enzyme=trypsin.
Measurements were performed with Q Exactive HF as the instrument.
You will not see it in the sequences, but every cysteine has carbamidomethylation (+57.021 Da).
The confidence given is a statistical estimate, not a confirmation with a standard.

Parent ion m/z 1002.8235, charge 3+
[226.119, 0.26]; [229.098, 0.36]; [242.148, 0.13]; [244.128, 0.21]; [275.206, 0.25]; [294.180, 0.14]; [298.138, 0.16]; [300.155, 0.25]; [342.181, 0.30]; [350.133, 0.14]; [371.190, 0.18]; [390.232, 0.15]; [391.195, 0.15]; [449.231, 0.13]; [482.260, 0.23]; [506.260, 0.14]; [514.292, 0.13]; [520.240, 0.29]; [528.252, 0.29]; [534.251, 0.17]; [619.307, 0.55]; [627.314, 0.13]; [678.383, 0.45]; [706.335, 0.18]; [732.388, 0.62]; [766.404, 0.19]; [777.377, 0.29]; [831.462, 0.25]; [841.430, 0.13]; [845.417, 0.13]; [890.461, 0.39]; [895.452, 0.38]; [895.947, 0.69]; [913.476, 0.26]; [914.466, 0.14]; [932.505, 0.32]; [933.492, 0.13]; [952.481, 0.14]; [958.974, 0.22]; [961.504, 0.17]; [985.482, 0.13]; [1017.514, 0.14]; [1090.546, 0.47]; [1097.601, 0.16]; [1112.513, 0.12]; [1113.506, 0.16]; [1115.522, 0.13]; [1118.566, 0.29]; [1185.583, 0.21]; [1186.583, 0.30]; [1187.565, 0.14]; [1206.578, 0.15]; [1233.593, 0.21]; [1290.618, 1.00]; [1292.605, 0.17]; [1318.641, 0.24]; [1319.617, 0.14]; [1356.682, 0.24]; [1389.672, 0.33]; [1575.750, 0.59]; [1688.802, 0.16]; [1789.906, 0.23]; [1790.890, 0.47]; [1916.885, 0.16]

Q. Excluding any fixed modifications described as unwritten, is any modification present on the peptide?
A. No modification to report.

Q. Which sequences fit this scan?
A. DKFESVAIAEPMLGEVGDDATVINDDKK
P(correct): 0.99

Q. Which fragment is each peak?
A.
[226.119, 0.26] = b2-H2O; [229.098, 0.36] = internal-PM; [242.148, 0.13] = ?; [244.128, 0.21] = b2; [275.206, 0.25] = y2; [294.180, 0.14] = ?; [298.138, 0.16] = internal-AEP; [300.155, 0.25] = internal-LGE; [342.181, 0.30] = ?; [350.133, 0.14] = ?; [371.190, 0.18] = ?; [390.232, 0.15] = y3; [391.195, 0.15] = b3; [449.231, 0.13] = ?; [482.260, 0.23] = ?; [506.260, 0.14] = ?; [514.292, 0.13] = ?; [520.240, 0.29] = b4; [528.252, 0.29] = internal-PMLGE; [534.251, 0.17] = ?; [619.307, 0.55] = y5; [627.314, 0.13] = internal-PMLGEV; [678.383, 0.45] = ?; [706.335, 0.18] = b6; [732.388, 0.62] = y6; [766.404, 0.19] = ?; [777.377, 0.29] = b7; [831.462, 0.25] = y7; [841.430, 0.13] = ?; [845.417, 0.13] = ?; [890.461, 0.39] = b8; [895.452, 0.38] = ?; [895.947, 0.69] = ?; [913.476, 0.26] = ?; [914.466, 0.14] = ?; [932.505, 0.32] = y8; [933.492, 0.13] = ?; [952.481, 0.14] = ?; [958.974, 0.22] = y18++; [961.504, 0.17] = b9; [985.482, 0.13] = ?; [1017.514, 0.14] = ?; [1090.546, 0.47] = b10; [1097.601, 0.16] = ?; [1112.513, 0.12] = ?; [1113.506, 0.16] = ?; [1115.522, 0.13] = ?; [1118.566, 0.29] = y10; [1185.583, 0.21] = b23-H2O++; [1186.583, 0.30] = ?; [1187.565, 0.14] = ?; [1206.578, 0.15] = ?; [1233.593, 0.21] = y11; [1290.618, 1.00] = y12; [1292.605, 0.17] = ?; [1318.641, 0.24] = b12; [1319.617, 0.14] = ?; [1356.682, 0.24] = ?; [1389.672, 0.33] = y13; [1575.750, 0.59] = y15; [1688.802, 0.16] = y16; [1789.906, 0.23] = ?; [1790.890, 0.47] = ?; [1916.885, 0.16] = ?

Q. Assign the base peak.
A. That's y12 at m/z 1290.618, in other words the last 12 residues (GDDATVINDDKK), charge 1+.

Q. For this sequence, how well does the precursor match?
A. The calculated m/z is 1002.8253, so the error is -1.8 ppm.

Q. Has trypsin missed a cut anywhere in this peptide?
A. 2, located after K2 and K27.

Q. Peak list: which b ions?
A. b2, b3, b4, b6, b7, b8, b9, b10 and b12.